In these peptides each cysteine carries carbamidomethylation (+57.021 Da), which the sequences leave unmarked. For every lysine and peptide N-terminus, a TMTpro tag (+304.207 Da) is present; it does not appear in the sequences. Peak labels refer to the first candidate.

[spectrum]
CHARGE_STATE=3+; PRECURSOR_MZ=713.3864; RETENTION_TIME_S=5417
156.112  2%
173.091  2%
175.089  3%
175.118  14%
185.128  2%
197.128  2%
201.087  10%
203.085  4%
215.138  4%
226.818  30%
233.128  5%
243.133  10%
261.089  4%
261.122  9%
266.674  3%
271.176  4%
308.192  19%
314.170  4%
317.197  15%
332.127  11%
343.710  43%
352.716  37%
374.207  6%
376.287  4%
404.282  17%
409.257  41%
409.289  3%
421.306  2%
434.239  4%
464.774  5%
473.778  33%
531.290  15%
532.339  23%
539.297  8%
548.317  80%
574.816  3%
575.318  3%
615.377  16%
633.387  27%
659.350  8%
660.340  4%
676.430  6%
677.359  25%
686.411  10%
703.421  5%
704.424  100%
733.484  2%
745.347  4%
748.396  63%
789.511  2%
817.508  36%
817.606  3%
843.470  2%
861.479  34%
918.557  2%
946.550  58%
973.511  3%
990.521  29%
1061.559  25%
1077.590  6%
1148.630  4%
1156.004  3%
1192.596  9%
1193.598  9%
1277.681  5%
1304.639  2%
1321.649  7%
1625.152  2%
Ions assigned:
175.118,y1 +R
548.317,y4 +PYI
677.359,y5 +E
748.396,y6 +A
861.479,y7 +I
990.521,y8 +E
1061.559,y9 +A
1192.596,y10 +M
1321.649,y11 +E
404.282,b1 +V
532.339,b2 +Q
633.387,b3 +T
704.424,b4 +A
817.508,b5 +I
946.550,b6 +E
1077.590,b7 +M
1148.630,b8 +A
271.176,y2-NH3
434.239,y3-NH3
659.350,y5-H2O
843.470,y7-H2O
615.377,b3-H2O
686.411,b4-H2O
376.287,a1
676.430,a4
789.511,a5
918.557,a6
173.091,internal TA
175.089,internal MA-CO
185.128,internal AI
201.087,internal AE
203.085,internal MA
215.138,internal IE-CO
233.128,internal PY-CO
243.133,internal IE
261.089,internal EM
261.122,internal PY
314.170,internal AIE
332.127,internal EMA
374.207,internal PYI
1193.598,y10 isotope
Hits:
  VQTAIEMAEIAEPYIR - 99%
Elemental formula: C89[13C]7H157N21[15N]2O29S; Calculated monoisotopic mass: 2137.1414 Da; Error: -1.9 ppm; Explained intensity: 70%; Cleavages seen: 13 of 15; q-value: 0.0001; Neutral mass: 2137.137 Da; Order not shown by the fragments: P13-I15

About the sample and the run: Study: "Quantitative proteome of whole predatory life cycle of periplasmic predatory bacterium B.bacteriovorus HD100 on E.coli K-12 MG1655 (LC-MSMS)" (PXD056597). The sample originates from Bdellovibrio bacteriovorus HD100. Conditions of this sample: strain: HD100 and K-12 MG1655; material: cell pellet; genotype: wild type; medium: Ca/HEPES buffer. enzyme=trypsin. The experiment used Orbitrap Fusion Lumos as its mass spectrometer.